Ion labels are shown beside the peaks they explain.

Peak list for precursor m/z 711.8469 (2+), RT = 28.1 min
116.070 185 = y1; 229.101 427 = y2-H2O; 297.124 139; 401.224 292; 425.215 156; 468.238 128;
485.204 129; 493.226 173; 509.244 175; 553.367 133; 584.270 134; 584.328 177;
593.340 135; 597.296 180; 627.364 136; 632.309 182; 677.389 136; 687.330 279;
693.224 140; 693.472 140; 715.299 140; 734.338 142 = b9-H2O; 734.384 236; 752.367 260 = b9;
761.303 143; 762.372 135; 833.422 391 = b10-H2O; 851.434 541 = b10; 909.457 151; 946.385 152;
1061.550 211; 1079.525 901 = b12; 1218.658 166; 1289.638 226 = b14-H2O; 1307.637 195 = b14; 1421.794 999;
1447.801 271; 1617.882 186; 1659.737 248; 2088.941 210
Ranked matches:
1. APVGGPDGTVPMPMP | 90%
Modifications: none
Elemental formula: C62H99N15O19S2
Cleavages seen: 4 of 14
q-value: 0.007

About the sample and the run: The material is from Homo sapiens. Recorded for this sample: run type: fraction series; strain: IHW09023; material: HLA-homozygous B lymphoblastoid cells; medium: RPMI with 15% fetal bovine serum and sodium pyruvate; extract: HLA-DQ-bound peptides (SPVL3 antibody affinity eluate); fraction: RP-HPLC fraction 22. No digest: the peptides were measured without adding a protease. Instrument of acquisition: TripleTOF 5600.